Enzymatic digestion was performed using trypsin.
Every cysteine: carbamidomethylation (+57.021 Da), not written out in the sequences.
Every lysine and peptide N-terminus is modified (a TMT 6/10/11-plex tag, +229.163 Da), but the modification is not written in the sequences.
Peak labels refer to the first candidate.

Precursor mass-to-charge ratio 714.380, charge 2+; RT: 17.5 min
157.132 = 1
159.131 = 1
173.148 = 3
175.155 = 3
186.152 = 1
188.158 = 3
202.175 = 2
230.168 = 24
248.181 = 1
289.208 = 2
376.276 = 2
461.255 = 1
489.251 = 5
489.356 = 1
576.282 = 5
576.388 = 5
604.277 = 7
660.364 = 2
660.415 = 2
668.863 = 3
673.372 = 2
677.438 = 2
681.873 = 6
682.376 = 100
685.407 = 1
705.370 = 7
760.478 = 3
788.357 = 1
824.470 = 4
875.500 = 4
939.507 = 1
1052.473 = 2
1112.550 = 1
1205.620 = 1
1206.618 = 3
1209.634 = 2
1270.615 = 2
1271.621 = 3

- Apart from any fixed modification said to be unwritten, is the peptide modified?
  Yes, oxidation on M5.

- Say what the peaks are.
  376.276 = y1, 489.356 = y2, 576.388 = y3, 677.438 = y4, 824.470 = y5, 939.507 = y6, 489.251 = b3, 604.277 = b4, 1052.473 = b8, 660.415 = y4-NH3, 760.478 = y5-CH4SO, 875.500 = y6-CH4SO, 788.357 = b6-CH4SO, 289.208 = a1, 461.255 = a3, 576.282 = a4, 682.376 = p-CH4SO²⁺, 705.370 = p-H2O²⁺, 230.168 = cleaved tag

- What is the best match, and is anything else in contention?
  SGDDM[Oxidation]TSLK
Match confidence: 99%

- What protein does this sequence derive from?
  Heat shock protein 90 (HaLaN_26538, A0A6A0A6F3, Haematococcus lacustris), residues 409 to 417; number of other genes with the same peptide: 1.

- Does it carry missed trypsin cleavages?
  Missed sites: 0.